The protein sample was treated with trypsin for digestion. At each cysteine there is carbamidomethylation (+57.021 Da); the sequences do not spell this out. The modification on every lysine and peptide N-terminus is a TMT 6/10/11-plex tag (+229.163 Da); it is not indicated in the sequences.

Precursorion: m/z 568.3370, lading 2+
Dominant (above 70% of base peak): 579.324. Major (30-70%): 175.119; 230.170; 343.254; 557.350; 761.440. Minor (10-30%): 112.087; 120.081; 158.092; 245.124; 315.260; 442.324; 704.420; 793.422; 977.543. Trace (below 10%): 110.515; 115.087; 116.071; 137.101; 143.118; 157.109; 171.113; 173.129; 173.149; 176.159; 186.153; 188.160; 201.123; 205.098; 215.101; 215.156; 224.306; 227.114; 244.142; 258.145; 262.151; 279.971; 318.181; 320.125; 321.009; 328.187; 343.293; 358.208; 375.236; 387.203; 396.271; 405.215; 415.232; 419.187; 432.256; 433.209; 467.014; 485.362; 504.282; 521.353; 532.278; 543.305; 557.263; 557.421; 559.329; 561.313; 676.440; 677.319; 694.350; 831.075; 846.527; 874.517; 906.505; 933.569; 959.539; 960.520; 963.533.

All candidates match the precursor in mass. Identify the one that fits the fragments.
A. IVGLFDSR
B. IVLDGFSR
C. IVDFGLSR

C
Matching b and y ions: 7 for A, 7 for B and 13 for C.

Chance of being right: 0.99
Annotation: y5 (579.324), intact tag (230.170), b3 (557.350), b5 (761.440), y1 (175.119), b1 (343.254), a1 (315.260), y1-NH3 (158.092), y2-NH3 (245.124), imm F (120.081), y7 (793.422), b2 (442.324), imm R-NH3 (112.087), b4 (704.420), b6 (874.517), y6 (694.350), a6 (846.527), y5-H2O (561.313), int(DFG) (320.125), y4 (432.256), y2 (262.151), y3-NH3 (358.208), y4-NH3 (415.232), int(FGL) (318.181), int(FG) (205.098), int(LS) (201.123), y6-NH3 (677.319), int(GLS) (258.145), int(FGLS) (405.215), y2-H2O (244.142), int(GL) (171.113), precursor-H2O(2+) (559.329), int(DFGL) (433.209), y1-H2O (157.109), y3 (375.236), int(GL-CO) (143.118), int(VD) (215.101), int(LS-CO) (173.129)